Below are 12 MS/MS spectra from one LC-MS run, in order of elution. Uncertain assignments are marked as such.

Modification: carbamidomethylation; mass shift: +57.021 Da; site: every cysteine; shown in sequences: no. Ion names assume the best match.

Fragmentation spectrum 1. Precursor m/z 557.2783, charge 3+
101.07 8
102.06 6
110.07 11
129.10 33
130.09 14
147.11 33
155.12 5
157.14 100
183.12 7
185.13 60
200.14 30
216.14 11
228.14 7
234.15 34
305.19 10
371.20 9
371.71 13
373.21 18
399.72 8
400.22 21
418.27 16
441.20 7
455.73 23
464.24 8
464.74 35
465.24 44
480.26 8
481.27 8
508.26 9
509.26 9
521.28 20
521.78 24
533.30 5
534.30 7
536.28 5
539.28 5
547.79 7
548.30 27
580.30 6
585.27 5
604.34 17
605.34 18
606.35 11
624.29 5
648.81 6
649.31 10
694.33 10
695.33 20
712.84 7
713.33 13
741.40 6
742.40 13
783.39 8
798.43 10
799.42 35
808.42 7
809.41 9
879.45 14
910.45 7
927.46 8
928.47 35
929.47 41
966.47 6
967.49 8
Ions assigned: 147.11 is y1 +K | 373.21 is y3 +PE | 536.28 is y4 +Y | 228.14 is b2 +NL | 649.31 is b10++ | 129.10 is y1-H2O | 130.09 is y1-NH3 | 783.39 is y6-H2O | 585.27 is y9-NH3++ | 648.81 is y10-H2O++ | 712.84 is y11-H2O++ | 713.33 is y11-NH3++ | 200.14 is a2 | 101.07 is imm(Q) | 102.06 is imm(E) | 110.07 is imm(H)
Leading candidate: NLQQQEQQHYPEK (confidence 0.90)
Probable co-eluting peptide: ALEGHADLASK (2+), giving 185.13 is b2 | 234.15 is y2 | 305.19 is y3 | 418.27 is y4 | 508.26 is b5 | 533.30 is y5 | 604.34 is y6 | 694.33 is b7 | 741.40 is y7 | 798.43 is y8 | 927.46 is y9

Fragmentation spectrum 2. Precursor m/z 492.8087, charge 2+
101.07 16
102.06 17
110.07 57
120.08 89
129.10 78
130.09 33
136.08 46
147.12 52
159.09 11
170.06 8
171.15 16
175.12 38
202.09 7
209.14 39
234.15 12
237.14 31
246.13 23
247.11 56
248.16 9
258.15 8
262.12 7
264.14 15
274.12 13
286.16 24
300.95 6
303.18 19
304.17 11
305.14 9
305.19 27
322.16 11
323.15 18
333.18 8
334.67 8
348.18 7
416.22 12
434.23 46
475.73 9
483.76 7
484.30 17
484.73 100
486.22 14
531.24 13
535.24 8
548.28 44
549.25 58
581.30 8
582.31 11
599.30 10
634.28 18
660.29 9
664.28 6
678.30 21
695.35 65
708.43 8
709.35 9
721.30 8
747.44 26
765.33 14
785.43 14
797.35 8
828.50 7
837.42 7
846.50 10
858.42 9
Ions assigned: 175.12 is y1 +R | 303.18 is y2 +Q | 828.50 is y7
Leading candidate: RILEVAQR (confidence 0.90)

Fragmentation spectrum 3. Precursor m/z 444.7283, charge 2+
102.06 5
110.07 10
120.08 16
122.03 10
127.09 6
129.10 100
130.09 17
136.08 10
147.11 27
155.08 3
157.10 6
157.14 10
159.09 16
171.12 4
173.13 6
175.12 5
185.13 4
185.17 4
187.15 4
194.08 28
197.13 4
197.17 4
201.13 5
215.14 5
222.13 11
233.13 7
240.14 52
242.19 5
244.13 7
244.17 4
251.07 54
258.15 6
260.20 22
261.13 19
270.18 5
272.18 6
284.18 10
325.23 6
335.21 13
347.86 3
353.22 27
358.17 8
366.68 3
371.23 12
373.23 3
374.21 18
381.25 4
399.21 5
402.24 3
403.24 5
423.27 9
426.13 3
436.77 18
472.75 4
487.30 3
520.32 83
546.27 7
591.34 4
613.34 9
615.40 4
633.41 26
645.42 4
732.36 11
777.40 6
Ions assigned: 147.11 is y1 +K | 284.18 is y2 +H | 546.27 is y4 +FD | 732.36 is y5 +W | 366.68 is y5++ | 157.10 is b2 +GV | 130.09 is y1-NH3 | 358.17 is y5-NH3++ | 129.10 is a2 | 110.07 is imm(H) | 120.08 is imm(F) | 159.09 is imm(W)
Leading candidate: GVWFDHK (confidence 0.80)

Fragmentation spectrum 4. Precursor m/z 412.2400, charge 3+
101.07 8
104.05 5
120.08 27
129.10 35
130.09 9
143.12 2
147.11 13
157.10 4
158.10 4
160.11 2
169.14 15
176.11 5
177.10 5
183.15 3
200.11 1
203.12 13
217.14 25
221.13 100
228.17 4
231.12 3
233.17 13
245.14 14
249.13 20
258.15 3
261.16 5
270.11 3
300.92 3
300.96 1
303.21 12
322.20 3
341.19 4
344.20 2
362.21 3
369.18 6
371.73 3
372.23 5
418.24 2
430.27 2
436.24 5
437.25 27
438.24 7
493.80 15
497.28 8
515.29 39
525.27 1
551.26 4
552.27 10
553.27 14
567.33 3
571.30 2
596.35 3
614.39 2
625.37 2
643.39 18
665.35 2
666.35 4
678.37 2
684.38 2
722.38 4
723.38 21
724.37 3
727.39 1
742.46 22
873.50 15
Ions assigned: 147.11 is y1 +K | 303.21 is y3 +GV | 418.24 is y4 +D | 515.29 is y5 +P | 258.15 is y5++ | 643.39 is y6 +K | 322.20 is y6++ | 742.46 is y7 +V | 371.73 is y7++ | 873.50 is y8 +M | 437.25 is y8++ | 493.80 is y9++ +I | 567.33 is y10++ +F | 249.13 is b2 +TF | 362.21 is b3 +I | 129.10 is y1-H2O | 130.09 is y1-NH3 | 228.17 is y2-H2O | 497.28 is y5-H2O | 625.37 is y6-H2O | 231.12 is b2-H2O | 344.20 is b3-H2O | 221.13 is a2 | 157.10 is int. GV | 217.14 is int. IM-CO | 233.17 is int. FI-CO | 245.14 is int. IM | 261.16 is int. FI | 270.11 is int. PDG | 341.19 is int. KPD | 369.18 is int. PDGV | 104.05 is imm(M) | 120.08 is imm(F)
Leading candidate: TFIMVKPDGVK (confidence 0.99)

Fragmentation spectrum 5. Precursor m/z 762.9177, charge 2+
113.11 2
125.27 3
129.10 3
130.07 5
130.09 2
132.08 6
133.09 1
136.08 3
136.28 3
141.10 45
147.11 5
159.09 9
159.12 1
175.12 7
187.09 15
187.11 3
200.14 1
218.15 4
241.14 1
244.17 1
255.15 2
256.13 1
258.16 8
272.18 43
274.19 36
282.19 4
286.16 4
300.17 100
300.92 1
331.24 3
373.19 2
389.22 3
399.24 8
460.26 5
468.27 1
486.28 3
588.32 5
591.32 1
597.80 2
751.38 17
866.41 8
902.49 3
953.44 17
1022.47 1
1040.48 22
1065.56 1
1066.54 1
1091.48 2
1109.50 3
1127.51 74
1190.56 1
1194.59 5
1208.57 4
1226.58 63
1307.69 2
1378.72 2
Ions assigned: 147.11 is y1 +K | 218.15 is y2 +A | 331.24 is y3 +L | 902.49 is b8 | 1065.56 is b9 +Y | 1194.59 is b10 +E | 597.80 is b10++ | 1307.69 is b11 +L | 1378.72 is b12 +A | 129.10 is y1-H2O | 130.09 is y1-NH3 | 200.14 is y2-H2O | 136.08 is imm(Y)
Leading candidate: VFREEGLAYELAK (confidence 0.90)

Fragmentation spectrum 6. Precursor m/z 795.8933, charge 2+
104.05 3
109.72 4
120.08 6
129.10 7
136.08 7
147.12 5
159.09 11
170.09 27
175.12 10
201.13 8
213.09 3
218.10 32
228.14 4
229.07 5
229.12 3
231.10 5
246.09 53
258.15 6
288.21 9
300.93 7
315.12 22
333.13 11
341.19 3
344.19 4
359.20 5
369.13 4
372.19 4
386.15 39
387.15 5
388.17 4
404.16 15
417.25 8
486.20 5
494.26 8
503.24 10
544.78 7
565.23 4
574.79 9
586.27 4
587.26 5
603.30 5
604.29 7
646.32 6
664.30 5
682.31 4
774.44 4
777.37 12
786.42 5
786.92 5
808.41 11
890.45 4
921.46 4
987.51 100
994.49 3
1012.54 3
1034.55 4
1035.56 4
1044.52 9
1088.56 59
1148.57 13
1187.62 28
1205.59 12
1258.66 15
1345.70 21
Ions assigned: 175.12 is y1 +R | 288.21 is y2 +L | 417.25 is y3 +E | 646.32 is y5 +ND | 777.37 is y6 +M | 890.45 is y7 +I | 987.51 is y8 +P | 494.26 is y8++ | 1088.56 is y9 +T | 544.78 is y9++ | 1187.62 is y10 +V | 1258.66 is y11 +A | 1345.70 is y12 +S | 246.09 is b2 +NM | 333.13 is b3 +S | 404.16 is b4 +A | 503.24 is b5 +V | 604.29 is b6 +T | 229.07 is b2-NH3 | 315.12 is b3-H2O | 386.15 is b4-H2O | 486.20 is b5-NH3 | 587.26 is b6-NH3 | 218.10 is a2 | 201.13 is int. VT | 258.15 is int. SAV | 359.20 is int. SAVT | 104.05 is imm(M)
Leading candidate: NMSAVTPIMNDELR (confidence 0.99)

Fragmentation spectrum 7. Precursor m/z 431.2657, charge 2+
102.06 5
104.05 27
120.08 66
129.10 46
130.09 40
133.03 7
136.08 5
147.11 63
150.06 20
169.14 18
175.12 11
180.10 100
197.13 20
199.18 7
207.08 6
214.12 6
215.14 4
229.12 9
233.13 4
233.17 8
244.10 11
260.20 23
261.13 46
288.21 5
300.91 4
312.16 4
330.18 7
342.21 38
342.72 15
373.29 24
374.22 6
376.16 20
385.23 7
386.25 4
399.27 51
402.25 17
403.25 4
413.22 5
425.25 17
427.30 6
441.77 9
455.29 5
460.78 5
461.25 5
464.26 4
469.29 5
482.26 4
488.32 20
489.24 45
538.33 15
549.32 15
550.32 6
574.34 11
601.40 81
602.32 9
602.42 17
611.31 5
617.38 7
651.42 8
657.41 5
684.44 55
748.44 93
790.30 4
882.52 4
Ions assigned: 147.11 is y1 +K | 260.20 is y2 +I | 373.29 is y3 +L | 488.32 is y4 +D | 601.40 is y5 +L | 748.44 is y6 +M(+15.99) | 261.13 is b2 +IM(+15.99) | 374.22 is b3 +L | 489.24 is b4 +D | 129.10 is y1-H2O | 130.09 is y1-NH3 | 684.44 is y6-CH4SO | 197.13 is b2-CH4SO | 425.25 is b4-CH4SO | 538.33 is b5-CH4SO | 651.42 is b6-CH4SO | 233.13 is a2 | 461.25 is a4 | 399.27 is precursor-CH4SO++ | 342.21 is int. LDL | 376.16 is int. M(+15.99)LD | 455.29 is int. LDLI | 104.05 is imm(M)
Leading candidate: IM(+15.99)LDLIK (confidence 0.99)

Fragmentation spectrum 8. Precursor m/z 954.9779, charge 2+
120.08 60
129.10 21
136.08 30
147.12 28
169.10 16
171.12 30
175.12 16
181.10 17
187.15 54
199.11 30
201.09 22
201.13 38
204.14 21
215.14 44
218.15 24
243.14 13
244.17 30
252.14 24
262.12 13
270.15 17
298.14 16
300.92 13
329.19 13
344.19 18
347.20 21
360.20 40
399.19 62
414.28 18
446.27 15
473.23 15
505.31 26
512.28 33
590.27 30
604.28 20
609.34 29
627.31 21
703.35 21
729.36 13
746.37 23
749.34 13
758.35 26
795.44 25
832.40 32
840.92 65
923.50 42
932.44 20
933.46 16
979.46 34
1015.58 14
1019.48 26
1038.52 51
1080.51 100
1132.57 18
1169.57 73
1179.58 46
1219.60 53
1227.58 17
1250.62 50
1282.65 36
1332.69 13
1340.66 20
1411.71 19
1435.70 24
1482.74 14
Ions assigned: 147.12 is y1 +K | 218.15 is y2 +A | 347.20 is y3 +E | 446.27 is y4 +V | 609.34 is y5 +Y | 795.44 is y7 +SV | 923.50 is y9 +GA | 1038.52 is y10 +D | 1169.57 is y11 +M | 1282.65 is y12 +L | 1411.71 is y13 +E | 1482.74 is y14 +A | 840.92 is y16++ +PT | 627.31 is b6 | 129.10 is y1-H2O | 329.19 is y3-H2O | 201.13 is a2 | 252.14 is int. PTA-H2O | 270.15 is int. PTA | 399.19 is int. PTAE | 512.28 is int. PTAEL | 136.08 is imm(Y)
Leading candidate: DIPTAELMDGASVYVEAK (confidence 0.99)
Probable co-eluting peptide: TLEEGQAVTFEVEDGQR (2+), giving 175.12 is y1 | 215.14 is b2 | 344.19 is b3 | 360.20 is y3 | 473.23 is b4 | 604.28 is y5 | 703.35 is y6 | 832.40 is y7 | 979.46 is y8 | 1080.51 is y9 | 1179.58 is y10 | 1250.62 is y11 | 1435.70 is y13

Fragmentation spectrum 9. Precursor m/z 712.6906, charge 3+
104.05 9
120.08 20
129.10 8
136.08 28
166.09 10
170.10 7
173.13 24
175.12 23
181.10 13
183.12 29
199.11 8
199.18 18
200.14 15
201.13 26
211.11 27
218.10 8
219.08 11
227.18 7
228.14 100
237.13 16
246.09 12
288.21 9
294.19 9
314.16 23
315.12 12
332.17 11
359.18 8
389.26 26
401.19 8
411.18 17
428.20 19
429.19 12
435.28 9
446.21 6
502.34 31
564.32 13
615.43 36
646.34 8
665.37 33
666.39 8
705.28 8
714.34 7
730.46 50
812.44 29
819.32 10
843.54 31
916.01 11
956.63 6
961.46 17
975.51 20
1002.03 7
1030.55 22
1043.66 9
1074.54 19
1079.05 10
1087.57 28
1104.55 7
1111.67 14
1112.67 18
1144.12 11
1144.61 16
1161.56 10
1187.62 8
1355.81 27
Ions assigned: 175.12 is y1 +R | 288.21 is y2 +L | 435.28 is y3 +F | 564.32 is y4 +E | 665.37 is y5 +T | 812.44 is y6 +F | 975.51 is y7 +Y | 1104.55 is y8 +E | 646.34 is b6 | 1161.56 is b11 | 314.16 is int. MIS-H2O | 332.17 is int. MIS | 104.05 is imm(M) | 120.08 is imm(F) | 136.08 is imm(Y)
Leading candidate: LKESGMISDAEYFTEFLR (confidence 0.99)
Probable co-eluting peptide: LNMSIINGGDGSGHHPSQSLLDLLTIR (4+), giving 228.14 is b2 | 359.18 is b3 | 389.26 is y3 | 446.21 is b4 | 502.34 is y4 | 615.43 is y5 | 730.46 is y6 | 843.54 is y7 | 956.63 is y8 | 1043.66 is y9 | 1355.81 is y12

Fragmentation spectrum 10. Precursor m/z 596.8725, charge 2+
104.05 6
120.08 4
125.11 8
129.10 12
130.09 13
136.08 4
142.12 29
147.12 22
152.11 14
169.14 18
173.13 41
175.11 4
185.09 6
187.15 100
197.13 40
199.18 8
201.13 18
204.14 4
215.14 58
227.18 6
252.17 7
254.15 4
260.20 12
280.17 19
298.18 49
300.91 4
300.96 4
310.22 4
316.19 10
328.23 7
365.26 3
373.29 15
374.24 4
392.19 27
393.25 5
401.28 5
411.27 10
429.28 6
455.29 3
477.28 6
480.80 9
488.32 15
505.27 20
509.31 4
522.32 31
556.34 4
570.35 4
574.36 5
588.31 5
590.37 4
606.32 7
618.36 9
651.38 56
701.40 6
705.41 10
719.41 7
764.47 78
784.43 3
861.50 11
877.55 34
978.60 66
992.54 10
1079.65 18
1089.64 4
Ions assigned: 147.12 is y1 +K | 260.20 is y2 +I | 373.29 is y3 +L | 488.32 is y4 +D | 651.38 is y5 +Y | 764.47 is y6 +I | 877.55 is y7 +L | 978.60 is y8 +T | 1079.65 is y9 +T | 215.14 is b2 +LT | 316.19 is b3 +T | 429.28 is b4 +L | 129.10 is y1-H2O | 130.09 is y1-NH3 | 480.80 is y8-H2O++ | 197.13 is b2-H2O | 298.18 is b3-H2O | 411.27 is b4-H2O | 187.15 is a2 | 401.28 is a4 | 199.18 is int. LI-CO | 227.18 is int. LI | 310.22 is int. TLI-H2O | 328.23 is int. TLI | 392.19 is int. IYD | 505.27 is int. LIYD | 136.08 is imm(Y)
Leading candidate: LTTLIYDLIK (confidence 0.99)
Probable co-eluting peptide: SIMGVMSLGIGK (2+), giving 201.13 is b2 | 204.14 is y2 | 374.24 is y4 | 574.36 is y6 | 705.41 is y7 | 861.50 is y9 | 992.54 is y10

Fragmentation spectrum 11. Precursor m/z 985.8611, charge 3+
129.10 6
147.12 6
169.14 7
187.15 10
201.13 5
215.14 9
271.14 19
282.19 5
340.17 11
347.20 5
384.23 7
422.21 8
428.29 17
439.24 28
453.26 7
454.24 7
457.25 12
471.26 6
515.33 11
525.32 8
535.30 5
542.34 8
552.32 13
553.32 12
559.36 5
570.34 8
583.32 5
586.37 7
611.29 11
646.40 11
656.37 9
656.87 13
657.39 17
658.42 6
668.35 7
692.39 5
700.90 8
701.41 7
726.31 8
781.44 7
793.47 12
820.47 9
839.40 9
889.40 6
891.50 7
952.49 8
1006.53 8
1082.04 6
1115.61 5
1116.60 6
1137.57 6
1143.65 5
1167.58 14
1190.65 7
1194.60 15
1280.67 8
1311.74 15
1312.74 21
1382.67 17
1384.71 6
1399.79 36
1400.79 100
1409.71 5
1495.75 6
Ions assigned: 147.12 is y1 +K | 428.29 is y4 +PIA | 515.33 is y5 +S | 586.37 is y6 +A | 820.47 is y8 +YA | 891.50 is y9 +A | 1006.53 is y10 +D | 1137.57 is y11 +M | 1194.60 is y12 +G | 1382.67 is y14 +GM | 1495.75 is y15 +I | 1082.04 is y22++ | 646.40 is b6 | 793.47 is b7 +F | 129.10 is y1-H2O | 201.13 is y2-NH3 | 1115.61 is b11-NH3
Leading candidate: SKLAFVFPGQGSQIIGMGMDAYAASPIAK (confidence 0.90)

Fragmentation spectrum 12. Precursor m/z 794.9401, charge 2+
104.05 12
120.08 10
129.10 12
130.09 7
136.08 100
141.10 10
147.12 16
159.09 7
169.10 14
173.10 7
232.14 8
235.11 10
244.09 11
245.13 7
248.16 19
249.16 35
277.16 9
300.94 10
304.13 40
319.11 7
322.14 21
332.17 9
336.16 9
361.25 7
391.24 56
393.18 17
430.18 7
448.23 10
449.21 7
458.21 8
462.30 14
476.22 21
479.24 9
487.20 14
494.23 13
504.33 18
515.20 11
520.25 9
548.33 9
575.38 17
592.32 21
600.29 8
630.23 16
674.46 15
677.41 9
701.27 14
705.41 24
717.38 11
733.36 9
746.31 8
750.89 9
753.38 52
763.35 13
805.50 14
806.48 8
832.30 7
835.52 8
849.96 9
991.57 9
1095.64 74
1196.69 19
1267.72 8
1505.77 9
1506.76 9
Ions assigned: 147.12 is y1 +K | 391.24 is y3 +PF | 504.33 is y4 +L | 835.52 is y7 +AFL | 1095.64 is y9 +PY | 548.33 is y9++ | 1196.69 is y10 +T | 1267.72 is y11 +A | 322.14 is b3 +GTY | 393.18 is b4 +A | 494.23 is b5 +T | 129.10 is y1-H2O | 130.09 is y1-NH3 | 277.16 is y2-NH3 | 304.13 is b3-H2O | 476.22 is b5-H2O | 332.17 is int. PYA | 336.16 is int. TYA | 479.24 is int. PYAF | 592.32 is int. PYAFL | 705.41 is int. PYAFLL | 120.08 is imm(F) | 136.08 is imm(Y)
Leading candidate: GTYATPYAFLLPFK (confidence 0.90)

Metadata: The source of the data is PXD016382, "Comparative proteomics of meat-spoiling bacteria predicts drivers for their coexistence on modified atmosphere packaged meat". Recorded for this sample: material: bacterial cells; medium: meat simulation medium; time: exponential growth phase. The proteins were cleaved with trypsin. Setup: Q Exactive HF-X, HCD.